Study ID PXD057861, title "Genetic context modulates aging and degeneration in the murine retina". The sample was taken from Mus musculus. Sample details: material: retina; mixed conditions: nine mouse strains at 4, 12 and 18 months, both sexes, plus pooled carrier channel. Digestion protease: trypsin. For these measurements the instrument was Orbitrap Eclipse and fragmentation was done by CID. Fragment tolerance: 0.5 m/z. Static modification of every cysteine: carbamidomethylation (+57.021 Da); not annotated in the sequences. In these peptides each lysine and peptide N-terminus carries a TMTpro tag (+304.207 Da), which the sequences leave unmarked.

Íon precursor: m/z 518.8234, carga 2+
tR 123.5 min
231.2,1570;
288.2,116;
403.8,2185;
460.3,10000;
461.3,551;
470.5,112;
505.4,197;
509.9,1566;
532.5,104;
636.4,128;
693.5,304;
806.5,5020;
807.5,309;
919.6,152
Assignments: 231.2 (y2) | 505.4 (b2) | 636.4 (b3) | 693.5 (b4) | 806.5 (b5) | 919.6 (b6) | 509.9 (precursor-H2O++) | 807.5 (b5 isotope)
Call: TVMGILV - 99%
Chemical formula: C41[13C]7H86N8[15N]2O12S | Monoisotopic mass: 1035.6323 Da | Error: -0.0 ppm | Backbone bonds with an ion: 5 of 6 | Species: Mus musculus | Neutral mass: 1035.632 Da | Peptide ends: one end was not made by the enzyme